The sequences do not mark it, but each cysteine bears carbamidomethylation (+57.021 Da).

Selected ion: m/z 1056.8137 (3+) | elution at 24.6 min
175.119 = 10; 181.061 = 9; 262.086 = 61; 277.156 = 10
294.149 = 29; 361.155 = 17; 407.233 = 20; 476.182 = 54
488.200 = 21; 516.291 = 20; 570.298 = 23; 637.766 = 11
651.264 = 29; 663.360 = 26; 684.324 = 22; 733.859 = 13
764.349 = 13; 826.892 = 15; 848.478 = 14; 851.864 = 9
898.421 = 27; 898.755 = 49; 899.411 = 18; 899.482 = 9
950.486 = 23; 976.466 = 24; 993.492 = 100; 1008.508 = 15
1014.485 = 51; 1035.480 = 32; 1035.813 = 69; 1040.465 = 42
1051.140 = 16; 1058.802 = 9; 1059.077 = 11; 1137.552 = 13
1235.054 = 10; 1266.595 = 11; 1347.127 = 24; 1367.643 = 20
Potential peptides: {"NM[Oxidation]VDPKDIDDDLEGEVTEECGKFGAVNR": 0.99}
Error: +5.3 ppm | Species: Homo sapiens
Marked peaks: 175.119 is y1+, 516.291 is y5+, 663.360 is y6+, 848.478 is y8+, 1008.508 is y9+, 1137.552 is y10+, 1266.595 is y11+, 1367.643 is y12+, 684.324 is y12++, 733.859 is y13++, 826.892 is y15++, 1347.127 is y24++, 262.086 is b2+, 361.155 is b3+, 476.182 is b4+, 637.766 is b11++, 851.864 is b15++, 1035.480 is parent-CH4SO+++, 1051.140 is parent-NH3+++, 1035.813 is parent-CH4SO+++ M+1

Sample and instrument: Sample origin: Homo sapiens. Sample conditions: clinical group: histologically normal; time: fetal; material: ovary; extract: basic reversed-phase peptide fractionation; method: basic reversed-phase fractionation, LTQ Orbitrap Velos; fraction: 22. The protease here was trypsin. Tandem mass spectra were obtained by HCD.